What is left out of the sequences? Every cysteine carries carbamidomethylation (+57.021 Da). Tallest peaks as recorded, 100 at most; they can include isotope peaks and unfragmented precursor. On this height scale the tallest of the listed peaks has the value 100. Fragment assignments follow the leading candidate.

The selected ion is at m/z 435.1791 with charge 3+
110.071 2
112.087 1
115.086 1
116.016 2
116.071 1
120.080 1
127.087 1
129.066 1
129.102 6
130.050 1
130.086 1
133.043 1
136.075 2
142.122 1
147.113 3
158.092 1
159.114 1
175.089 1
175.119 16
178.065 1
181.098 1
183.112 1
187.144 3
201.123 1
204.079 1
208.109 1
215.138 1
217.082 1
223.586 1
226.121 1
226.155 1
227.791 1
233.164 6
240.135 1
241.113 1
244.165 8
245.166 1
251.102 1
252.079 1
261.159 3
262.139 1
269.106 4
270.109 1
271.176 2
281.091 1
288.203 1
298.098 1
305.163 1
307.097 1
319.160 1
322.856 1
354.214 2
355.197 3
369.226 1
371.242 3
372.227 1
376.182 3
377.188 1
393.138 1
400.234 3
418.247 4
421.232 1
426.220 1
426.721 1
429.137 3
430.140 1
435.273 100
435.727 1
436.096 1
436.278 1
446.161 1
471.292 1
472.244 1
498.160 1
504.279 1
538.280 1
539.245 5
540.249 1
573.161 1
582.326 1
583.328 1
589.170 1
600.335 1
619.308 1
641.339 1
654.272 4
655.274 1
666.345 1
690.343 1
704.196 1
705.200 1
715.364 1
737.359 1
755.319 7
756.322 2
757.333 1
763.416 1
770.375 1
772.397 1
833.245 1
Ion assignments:
110.071 H immonium
129.102 y1-H2O
130.086 y1-NH3
133.043 C(cam) immonium
147.113 y1
226.155 y2-H2O
241.113 a2
244.165 y2
245.166 y2 M+1
269.106 b2
270.109 b2 M+1
354.214 y3-H2O
355.197 y3-NH3
372.227 y3
429.137 b3
430.140 b3 M+1
436.096 internal CCD
471.292 y4
582.326 y5-H2O
583.328 y5-H2O M+1
589.170 b4
600.335 y5
704.196 b5
705.200 b5 M+1
715.364 y6
Likeliest peptide: MHCCDEVQPK, 0.99
PTMs: only the fixed ones
Molecular formula: C51H82N16O18S3
Theoretical neutral mass: 1302.5155 Da
Share of listed intensity explained: 18%
Bonds covered: 8 of 9
Precursor neutral mass: 1302.515 Da
Order not fixed by the main ion series: M1-H2

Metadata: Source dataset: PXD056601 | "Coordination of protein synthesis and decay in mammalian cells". The sample originates from Mus musculus. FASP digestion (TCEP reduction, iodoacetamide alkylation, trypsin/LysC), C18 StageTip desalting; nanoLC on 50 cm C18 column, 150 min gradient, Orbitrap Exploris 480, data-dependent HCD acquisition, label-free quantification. Digestion enzyme: trypsin. Setup: Orbitrap Exploris 480, HCD.